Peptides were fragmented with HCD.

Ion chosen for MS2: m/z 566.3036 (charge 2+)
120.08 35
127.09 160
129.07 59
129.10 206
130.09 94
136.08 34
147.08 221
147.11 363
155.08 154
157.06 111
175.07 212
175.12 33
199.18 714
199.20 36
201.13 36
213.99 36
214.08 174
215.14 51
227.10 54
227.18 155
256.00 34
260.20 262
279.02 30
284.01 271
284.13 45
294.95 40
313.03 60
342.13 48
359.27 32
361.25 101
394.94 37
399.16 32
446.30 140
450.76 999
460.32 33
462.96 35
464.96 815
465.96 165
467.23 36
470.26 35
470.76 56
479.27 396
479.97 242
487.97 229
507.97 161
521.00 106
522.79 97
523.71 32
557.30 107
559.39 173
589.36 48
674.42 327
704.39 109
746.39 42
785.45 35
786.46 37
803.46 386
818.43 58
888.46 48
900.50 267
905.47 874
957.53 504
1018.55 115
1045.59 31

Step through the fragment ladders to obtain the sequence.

The 2+ precursor at m/z 566.3036 corresponds to a neutral mass of 1130.593 Da.

Beginning at water plus a proton (19.018), read the y ions from the C-terminus:
y1 147.11: +128.09 = K
y2 260.20: +113.09 = L/I
y3 359.27: +99.07 = V
y4 446.30: +87.03 = S
y5 559.39: +113.09 = L/I
y6 674.42: +115.03 = D
y7 803.46: +129.04 = E
y9 957.53: +154.07 = a gap consistent with G + P
How far from the last y ion to MH+? 174.07 = perhaps S + S

So far the sequence reads {174.07}{154.07}EDLSVLK, with masses in place of the unread parts. L is written for L/I.

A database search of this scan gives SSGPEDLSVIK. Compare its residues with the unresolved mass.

174.07 Da is SS, whose residues add up to 174.064.
154.07 Da is GP, whose residues add up to 154.074.
The whole peptide comes to 1130.582 Da, against 1130.593 measured.

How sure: 0.99
Interpreted peaks:
GP-CO internal: 127.09
y1-H2O: 129.10
y1-NH3: 130.09
a2: 147.08
y1: 147.11
GP internal: 155.08
b2-H2O: 157.06
b2: 175.07
LS internal: 201.13
b3-H2O: 214.08
PE internal: 227.10
y2: 260.20
GPE internal: 284.13
PED internal: 342.13
y3: 359.27
GPED internal: 399.16
y4: 446.30
y8 2+: 450.76
y9-H2O 2+: 470.26
y9-NH3 2+: 470.76
y9 2+: 479.27
y10 2+: 522.79
p-H2O 2+: 557.30
y5: 559.39
y6: 674.42
y7-H2O: 785.45
y7: 803.46
y9: 957.53